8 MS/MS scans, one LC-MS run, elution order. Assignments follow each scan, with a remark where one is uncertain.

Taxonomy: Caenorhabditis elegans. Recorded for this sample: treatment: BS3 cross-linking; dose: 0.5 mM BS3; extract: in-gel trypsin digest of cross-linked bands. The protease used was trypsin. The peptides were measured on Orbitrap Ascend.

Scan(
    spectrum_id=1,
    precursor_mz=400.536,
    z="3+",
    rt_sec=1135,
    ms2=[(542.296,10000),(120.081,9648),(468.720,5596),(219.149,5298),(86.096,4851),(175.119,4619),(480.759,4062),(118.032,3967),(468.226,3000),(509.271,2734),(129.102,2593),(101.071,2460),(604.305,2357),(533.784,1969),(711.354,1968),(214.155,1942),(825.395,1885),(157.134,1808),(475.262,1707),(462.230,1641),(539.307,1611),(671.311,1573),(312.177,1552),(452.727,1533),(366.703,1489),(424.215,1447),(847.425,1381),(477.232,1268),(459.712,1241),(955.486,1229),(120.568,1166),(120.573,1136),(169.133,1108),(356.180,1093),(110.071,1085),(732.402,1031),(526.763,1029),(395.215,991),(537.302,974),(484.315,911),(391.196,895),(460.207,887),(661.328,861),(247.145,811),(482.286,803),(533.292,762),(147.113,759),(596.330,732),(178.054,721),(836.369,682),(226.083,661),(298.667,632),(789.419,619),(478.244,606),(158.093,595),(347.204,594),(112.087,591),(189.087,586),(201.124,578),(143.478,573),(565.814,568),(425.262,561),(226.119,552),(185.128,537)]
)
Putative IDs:
- FVQND[Carbamidomethyl]GGLHR (confidence 55%)
- FVQNDGGLH[Carbamidomethyl]R (confidence 5%)
- something unlisted (confidence 40%)
Same sequence; the site is what is uncertain.
Interpreted peaks under the best match: 86.096 -> L/I immonium; 101.071 -> Q immonium; 110.071 -> H immonium; 112.087 -> R-17 immonium; 120.081 -> F immonium; 158.093 -> y1-17; 175.119 -> y1; 219.149 -> a2; 247.145 -> b2; 312.177 -> y2; 347.204 -> a3; 356.180 -> y6^2; 425.262 -> y3; 468.226 -> y8-18^2; 468.720 -> y8-17^2; 477.232 -> y8^2; 482.286 -> y4; 526.763 -> y9^2; 539.307 -> y5; 711.354 -> y6; 825.395 -> y7

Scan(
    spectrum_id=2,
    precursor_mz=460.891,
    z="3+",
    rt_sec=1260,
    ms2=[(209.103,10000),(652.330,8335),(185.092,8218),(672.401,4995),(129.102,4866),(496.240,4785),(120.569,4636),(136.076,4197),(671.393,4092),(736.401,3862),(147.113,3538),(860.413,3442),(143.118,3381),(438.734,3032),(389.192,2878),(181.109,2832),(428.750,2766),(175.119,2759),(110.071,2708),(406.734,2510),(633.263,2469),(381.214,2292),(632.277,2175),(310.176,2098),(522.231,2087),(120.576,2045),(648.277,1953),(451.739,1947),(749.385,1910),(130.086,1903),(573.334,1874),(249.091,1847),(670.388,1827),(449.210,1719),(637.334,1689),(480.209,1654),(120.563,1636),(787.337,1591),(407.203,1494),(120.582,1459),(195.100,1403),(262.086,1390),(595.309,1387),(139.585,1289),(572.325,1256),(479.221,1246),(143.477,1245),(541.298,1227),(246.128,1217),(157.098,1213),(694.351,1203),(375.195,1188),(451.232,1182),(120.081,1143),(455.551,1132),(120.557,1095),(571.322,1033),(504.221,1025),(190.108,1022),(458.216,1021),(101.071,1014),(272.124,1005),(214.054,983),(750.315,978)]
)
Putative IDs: no peptide assigned

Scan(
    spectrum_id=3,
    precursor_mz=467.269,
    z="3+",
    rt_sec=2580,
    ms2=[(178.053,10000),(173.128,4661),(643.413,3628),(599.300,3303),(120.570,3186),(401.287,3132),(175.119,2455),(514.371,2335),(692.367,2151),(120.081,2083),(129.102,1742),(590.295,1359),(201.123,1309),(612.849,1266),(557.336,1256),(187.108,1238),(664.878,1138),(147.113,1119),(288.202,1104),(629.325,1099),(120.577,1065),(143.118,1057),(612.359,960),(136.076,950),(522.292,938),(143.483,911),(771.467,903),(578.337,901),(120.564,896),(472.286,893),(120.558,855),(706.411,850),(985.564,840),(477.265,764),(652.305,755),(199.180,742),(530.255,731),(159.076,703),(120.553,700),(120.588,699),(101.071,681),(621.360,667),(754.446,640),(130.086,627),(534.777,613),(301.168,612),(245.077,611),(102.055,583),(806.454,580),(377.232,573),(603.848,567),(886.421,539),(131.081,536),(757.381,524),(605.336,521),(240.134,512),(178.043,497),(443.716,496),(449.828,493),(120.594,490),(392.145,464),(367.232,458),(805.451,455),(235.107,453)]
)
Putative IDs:
- ASQKDVQELLLR (confidence 99%)
Interpreted peaks: 101.071 -> Q immonium; 102.055 -> E immonium; 131.081 -> a2; 159.076 -> b2; 175.119 -> y1; 288.202 -> y2; 377.232 -> y6-18^2; 401.287 -> y3; 443.716 -> b8^2; 514.371 -> y4; 530.255 -> b5; 557.336 -> y9^2; 612.359 -> y10-18^2; 612.849 -> y10-17^2; 621.360 -> y10^2; 629.325 -> b6; 643.413 -> y5; 664.878 -> y11^2; 754.446 -> y6-17; 757.381 -> b7; 771.467 -> y6; 886.421 -> b8; 985.564 -> y8

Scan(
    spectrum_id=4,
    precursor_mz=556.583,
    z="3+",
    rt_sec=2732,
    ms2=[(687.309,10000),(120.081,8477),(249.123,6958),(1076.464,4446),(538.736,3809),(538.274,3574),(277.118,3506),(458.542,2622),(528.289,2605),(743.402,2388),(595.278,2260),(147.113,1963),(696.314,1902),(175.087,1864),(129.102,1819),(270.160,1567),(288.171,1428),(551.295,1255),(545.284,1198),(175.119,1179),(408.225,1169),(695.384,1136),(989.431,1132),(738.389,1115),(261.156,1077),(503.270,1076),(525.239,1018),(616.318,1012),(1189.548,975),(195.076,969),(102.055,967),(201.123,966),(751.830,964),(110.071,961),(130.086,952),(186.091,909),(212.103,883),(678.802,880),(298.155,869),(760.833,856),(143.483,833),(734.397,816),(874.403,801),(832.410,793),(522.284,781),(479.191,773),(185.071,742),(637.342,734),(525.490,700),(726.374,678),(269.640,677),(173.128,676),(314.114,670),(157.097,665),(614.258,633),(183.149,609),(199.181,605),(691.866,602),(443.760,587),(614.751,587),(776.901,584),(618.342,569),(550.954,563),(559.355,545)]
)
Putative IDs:
- FEW[Oxidation]LSDEEAHFNK (confidence 90%)
Interpreted peaks: 102.055 -> E immonium; 110.071 -> H immonium; 120.081 -> F immonium; 129.102 -> y1-18; 130.086 -> y1-17; 147.113 -> y1; 173.128 -> internal LS-28; 201.123 -> internal LS; 249.123 -> a2; 261.156 -> y2; 277.118 -> b2; 408.225 -> y3; 479.191 -> b3; 538.736 -> y9^2; 545.284 -> y4; 595.278 -> y10^2; 616.318 -> y5; 687.309 -> y11-18^2; 696.314 -> y11^2; 751.830 -> y12-18^2; 760.833 -> y12^2; 874.403 -> y7; 989.431 -> y8; 1076.464 -> y9; 1189.548 -> y10

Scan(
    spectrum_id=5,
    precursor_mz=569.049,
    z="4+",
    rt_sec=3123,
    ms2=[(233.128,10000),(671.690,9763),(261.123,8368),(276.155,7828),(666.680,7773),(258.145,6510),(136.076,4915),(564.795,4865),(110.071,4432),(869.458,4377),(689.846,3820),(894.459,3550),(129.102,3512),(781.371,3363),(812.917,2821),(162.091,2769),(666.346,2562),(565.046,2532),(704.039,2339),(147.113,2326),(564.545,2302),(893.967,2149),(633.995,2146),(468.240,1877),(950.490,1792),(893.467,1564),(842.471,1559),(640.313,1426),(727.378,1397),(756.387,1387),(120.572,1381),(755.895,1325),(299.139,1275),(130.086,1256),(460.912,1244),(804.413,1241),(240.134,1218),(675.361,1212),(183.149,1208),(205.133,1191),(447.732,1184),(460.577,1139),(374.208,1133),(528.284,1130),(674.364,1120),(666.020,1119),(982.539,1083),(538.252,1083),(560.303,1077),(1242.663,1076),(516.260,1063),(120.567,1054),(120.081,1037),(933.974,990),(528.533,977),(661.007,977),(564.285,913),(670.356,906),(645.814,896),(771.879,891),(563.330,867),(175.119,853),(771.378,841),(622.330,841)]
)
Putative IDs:
- [Delta:H(2)C(2)]-YALNYQRPPLHIDKFDEK (confidence 80%)
- something unlisted (confidence 20%)
Interpreted peaks: 110.071 -> H immonium; 120.081 -> F immonium; 129.102 -> y1-18; 130.086 -> y1-17; 136.076 -> Y immonium; 147.113 -> y1; 162.091 -> a1; 233.128 -> a2; 258.145 -> y2-18; 261.123 -> b2; 276.155 -> y2; 374.208 -> b3; 447.732 -> y7^2; 460.577 -> b11^3; 460.912 -> b11^3 iso1; 468.240 -> b7^2; 516.260 -> y8^2; 538.252 -> y4; 564.285 -> y9-17^2; 564.545 -> precursor-18^4; 564.795 -> precursor-17^4; 565.046 -> precursor-17^4 iso1; 633.995 -> y15^3; 666.346 -> y5; 666.680 -> b16^3; 671.690 -> y16^3; 781.371 -> y6; 804.413 -> b13^2; 893.467 -> y14^2; 893.967 -> y14^2 iso1; 894.459 -> y7; 950.490 -> y15^2; 1242.663 -> b10

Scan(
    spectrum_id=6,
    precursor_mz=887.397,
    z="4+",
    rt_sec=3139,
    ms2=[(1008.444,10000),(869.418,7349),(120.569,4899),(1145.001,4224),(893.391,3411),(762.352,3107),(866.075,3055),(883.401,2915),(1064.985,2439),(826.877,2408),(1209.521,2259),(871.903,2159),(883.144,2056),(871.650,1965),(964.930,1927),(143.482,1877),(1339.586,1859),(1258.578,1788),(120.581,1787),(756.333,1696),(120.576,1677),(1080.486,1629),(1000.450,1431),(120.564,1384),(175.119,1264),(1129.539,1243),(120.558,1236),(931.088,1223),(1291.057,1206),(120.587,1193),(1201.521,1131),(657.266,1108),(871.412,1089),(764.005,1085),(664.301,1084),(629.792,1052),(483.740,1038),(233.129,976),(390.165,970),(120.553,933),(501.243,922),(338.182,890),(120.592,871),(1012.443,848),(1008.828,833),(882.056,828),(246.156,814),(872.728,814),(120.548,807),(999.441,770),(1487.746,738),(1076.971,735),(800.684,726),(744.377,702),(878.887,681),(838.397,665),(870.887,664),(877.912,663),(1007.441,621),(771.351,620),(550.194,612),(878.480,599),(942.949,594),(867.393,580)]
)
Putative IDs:
- M[Oxidation]TDGHVVLPYEC[Carbamidomethyl]ISM[Dioxidation]IEPHREAYEEHEAR (confidence 85%)
- something unlisted (confidence 15%)
Interpreted peaks: 175.119 -> y1; 246.156 -> y2; 390.165 -> internal PYE; 483.740 -> b9^2; 550.194 -> internal PYEC[Carbamidomethyl]; 629.792 -> b11^2; 657.266 -> b6; 756.333 -> b7; 762.352 -> y12^2; 826.877 -> y13^2; 869.418 -> b8; 883.144 -> precursor-17^4; 883.401 -> precursor-17^4 iso1; 893.391 -> y21^3; 931.088 -> y22^3; 964.930 -> y15^2; 999.441 -> y16-18^2; 1008.444 -> y16^2; 1012.443 -> b17^2; 1064.985 -> y17^2; 1129.539 -> b10; 1145.001 -> y18^2; 1209.521 -> y19^2; 1258.578 -> b11; 1291.057 -> y20^2; 1339.586 -> y21^2

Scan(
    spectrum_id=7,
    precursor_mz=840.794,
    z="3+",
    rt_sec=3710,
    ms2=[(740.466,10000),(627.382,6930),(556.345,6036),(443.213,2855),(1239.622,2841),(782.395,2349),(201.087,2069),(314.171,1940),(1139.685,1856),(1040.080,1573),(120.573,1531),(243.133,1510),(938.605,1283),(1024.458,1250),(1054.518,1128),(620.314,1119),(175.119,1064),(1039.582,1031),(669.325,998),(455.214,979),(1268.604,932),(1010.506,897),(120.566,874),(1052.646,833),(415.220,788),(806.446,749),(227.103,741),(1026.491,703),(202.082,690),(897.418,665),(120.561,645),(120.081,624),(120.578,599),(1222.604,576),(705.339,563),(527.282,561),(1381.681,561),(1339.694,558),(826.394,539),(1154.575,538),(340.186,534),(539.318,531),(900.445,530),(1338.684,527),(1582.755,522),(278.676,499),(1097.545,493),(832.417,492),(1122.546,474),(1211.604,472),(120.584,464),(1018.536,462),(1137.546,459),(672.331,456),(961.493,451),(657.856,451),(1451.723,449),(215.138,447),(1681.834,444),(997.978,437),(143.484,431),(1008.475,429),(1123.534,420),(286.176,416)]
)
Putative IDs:
- AEIEPEIDLSNGLSNVVIAPK[Formyl]RK (confidence 90%)
Interpreted peaks: 201.087 -> b2; 202.082 -> internal SN; 215.138 -> internal EI-28; 227.103 -> internal EP; 243.133 -> internal EI; 286.176 -> a3; 314.171 -> b3; 340.186 -> internal IEP; 415.220 -> a4; 443.213 -> b4; 455.214 -> internal PEID; 627.382 -> y5; 740.466 -> y6; 782.395 -> b7; 897.418 -> b8; 938.605 -> y8; 1010.506 -> b9; 1039.582 -> y19^2; 1040.080 -> y19^2 iso1; 1052.646 -> y9; 1097.545 -> b10; 1139.685 -> y10; 1268.604 -> b12; 1381.681 -> b13; 1582.755 -> b15; 1681.834 -> b16

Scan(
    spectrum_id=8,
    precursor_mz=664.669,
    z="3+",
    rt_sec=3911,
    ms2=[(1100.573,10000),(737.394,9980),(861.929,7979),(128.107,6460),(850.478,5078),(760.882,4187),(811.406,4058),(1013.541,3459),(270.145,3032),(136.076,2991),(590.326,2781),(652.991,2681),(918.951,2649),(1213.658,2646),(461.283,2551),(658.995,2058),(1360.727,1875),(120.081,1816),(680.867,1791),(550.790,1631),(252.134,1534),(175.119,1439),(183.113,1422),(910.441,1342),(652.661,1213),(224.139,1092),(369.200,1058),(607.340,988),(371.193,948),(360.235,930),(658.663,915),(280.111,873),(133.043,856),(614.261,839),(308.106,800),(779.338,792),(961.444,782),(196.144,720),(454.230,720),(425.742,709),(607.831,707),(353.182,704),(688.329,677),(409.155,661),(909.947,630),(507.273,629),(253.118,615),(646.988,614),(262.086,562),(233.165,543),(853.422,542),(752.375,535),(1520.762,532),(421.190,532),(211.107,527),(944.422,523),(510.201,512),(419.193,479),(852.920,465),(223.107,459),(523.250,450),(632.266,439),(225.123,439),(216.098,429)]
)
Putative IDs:
- [Acetyl]-INTTC[Carbamidomethyl]FISYIFETGKR (confidence 70%)
- something unlisted (confidence 30%)
Interpreted peaks: 120.081 -> F immonium; 128.107 -> a1; 133.043 -> C(cam) immonium; 136.076 -> Y immonium; 175.119 -> y1; 216.098 -> internal NT; 252.134 -> b2-18; 253.118 -> b2-17; 262.086 -> internal TC[Carbamidomethyl]; 270.145 -> b2; 280.111 -> internal C[Carbamidomethyl]F-28; 308.106 -> internal C[Carbamidomethyl]F; 353.182 -> b3-18; 360.235 -> y3; 369.200 -> y6^2; 371.193 -> b3; 409.155 -> internal TC[Carbamidomethyl]F; 421.190 -> internal C[Carbamidomethyl]FI; 425.742 -> y7^2; 454.230 -> b4-18; 461.283 -> y4; 507.273 -> y8^2; 510.201 -> internal TTC[Carbamidomethyl]F; 550.790 -> y9^2; 590.326 -> y5; 614.261 -> b5-18; 632.266 -> b5; 658.663 -> precursor-18^3; 658.995 -> precursor-17^3; 680.867 -> y11^2; 737.394 -> y6; 752.375 -> y12-17^2; 760.882 -> y12^2; 779.338 -> b6; 811.406 -> y13^2; 850.478 -> y7; 852.920 -> y14-18^2; 853.422 -> y14-17^2; 861.929 -> y14^2; 909.947 -> y15-18^2; 910.441 -> y15-17^2; 918.951 -> y15^2; 961.444 -> b8-18; 1013.541 -> y8; 1100.573 -> y9; 1213.658 -> y10; 1360.727 -> y11; 1520.762 -> y12